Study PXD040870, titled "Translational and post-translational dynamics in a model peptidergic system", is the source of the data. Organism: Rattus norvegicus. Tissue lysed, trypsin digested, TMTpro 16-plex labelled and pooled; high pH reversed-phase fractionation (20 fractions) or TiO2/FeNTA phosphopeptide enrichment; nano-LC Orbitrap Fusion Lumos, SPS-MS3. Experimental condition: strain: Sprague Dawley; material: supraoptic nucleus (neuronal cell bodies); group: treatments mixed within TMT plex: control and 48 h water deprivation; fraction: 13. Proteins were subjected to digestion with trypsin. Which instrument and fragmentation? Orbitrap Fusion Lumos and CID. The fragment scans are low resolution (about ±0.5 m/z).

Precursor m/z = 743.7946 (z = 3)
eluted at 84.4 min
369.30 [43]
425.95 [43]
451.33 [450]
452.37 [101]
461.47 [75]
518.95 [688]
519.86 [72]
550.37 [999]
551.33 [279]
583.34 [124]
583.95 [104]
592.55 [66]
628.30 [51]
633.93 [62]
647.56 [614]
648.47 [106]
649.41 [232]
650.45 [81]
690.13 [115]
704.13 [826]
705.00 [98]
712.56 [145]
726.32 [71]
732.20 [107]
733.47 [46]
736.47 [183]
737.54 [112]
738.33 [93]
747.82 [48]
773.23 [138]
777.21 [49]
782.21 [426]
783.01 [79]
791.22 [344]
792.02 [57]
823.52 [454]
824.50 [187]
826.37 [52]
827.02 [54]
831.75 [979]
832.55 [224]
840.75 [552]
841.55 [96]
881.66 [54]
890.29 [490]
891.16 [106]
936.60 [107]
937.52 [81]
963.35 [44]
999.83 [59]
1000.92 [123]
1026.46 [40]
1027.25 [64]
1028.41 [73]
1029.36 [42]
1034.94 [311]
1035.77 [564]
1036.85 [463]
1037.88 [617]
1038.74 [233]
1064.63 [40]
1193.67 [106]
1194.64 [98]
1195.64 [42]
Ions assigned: 550.37 -> y2, 704.13 -> b7++, 518.95 -> b4++, 647.56 -> b6++, 840.75 -> b10++, 890.29 -> b11++, 823.52 -> y5, 451.33 -> y1, 791.22 -> b9++, 551.33 -> y2 isotope, 649.41 -> y3, 824.50 -> y5 isotope, 736.47 -> y4, 583.34 -> b5++, 936.60 -> y6, 1193.67 -> y8, 452.37 -> y1 isotope, 1194.64 -> y8 isotope, 937.52 -> y6 isotope, 650.45 -> y3 isotope, 461.47 -> b3++, 425.95 -> b2++, 1064.63 -> y7
Sequence: [+304.2071]-K[+304.2071]LADEQLSSVVK[+304.2071] - 99%
Molecular formula: C81[13C]21H176N18[15N]6O29
Calculated mass: 2228.3562 Da
Mass error: +2.6 ppm
Matched intensity: 53%
Cleavages seen: 10 of 11
Neutral mass: 2228.362 Da
Order not shown by the fragments: K1-L2